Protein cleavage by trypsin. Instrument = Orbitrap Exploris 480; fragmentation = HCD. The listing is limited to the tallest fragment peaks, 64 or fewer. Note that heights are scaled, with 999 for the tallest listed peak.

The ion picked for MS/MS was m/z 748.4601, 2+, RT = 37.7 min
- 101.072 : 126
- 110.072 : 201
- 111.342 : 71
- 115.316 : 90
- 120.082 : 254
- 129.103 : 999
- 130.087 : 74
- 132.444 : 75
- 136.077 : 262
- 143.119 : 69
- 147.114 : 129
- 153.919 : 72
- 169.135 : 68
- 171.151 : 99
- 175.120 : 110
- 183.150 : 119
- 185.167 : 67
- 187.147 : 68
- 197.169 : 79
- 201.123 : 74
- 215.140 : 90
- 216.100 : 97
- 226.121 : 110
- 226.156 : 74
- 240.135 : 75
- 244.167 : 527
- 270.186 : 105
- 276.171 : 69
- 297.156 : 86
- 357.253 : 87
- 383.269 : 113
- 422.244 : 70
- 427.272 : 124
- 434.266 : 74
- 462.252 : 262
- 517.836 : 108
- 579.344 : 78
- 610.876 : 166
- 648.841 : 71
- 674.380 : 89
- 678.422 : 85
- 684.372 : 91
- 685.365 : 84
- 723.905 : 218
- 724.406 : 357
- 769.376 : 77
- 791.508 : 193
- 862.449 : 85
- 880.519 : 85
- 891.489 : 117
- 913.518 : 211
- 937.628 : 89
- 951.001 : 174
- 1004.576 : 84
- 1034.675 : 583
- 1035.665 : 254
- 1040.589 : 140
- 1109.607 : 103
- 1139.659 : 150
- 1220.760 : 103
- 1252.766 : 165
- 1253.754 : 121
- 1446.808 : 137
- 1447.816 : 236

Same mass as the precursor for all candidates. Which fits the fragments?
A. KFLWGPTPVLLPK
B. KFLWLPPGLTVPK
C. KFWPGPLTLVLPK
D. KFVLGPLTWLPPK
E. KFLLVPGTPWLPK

Answer: C
Ion matches (b and y): 8 for A, 6 for B, 12 for C, 6 for D and 8 for E.

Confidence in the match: secure
Fragment assignments: y1 147.114; y2 244.167; y3 357.253; y10 1034.675; y10++ 517.836; y11 1220.760; y11++ 610.876; b2 276.171; b3 462.252; b9 1040.589; b10 1139.659; b11 1252.766; y1-H2O 129.103; y1-NH3 130.087; y2-H2O 226.156; y7-H2O++ 383.269; imm(F) 120.082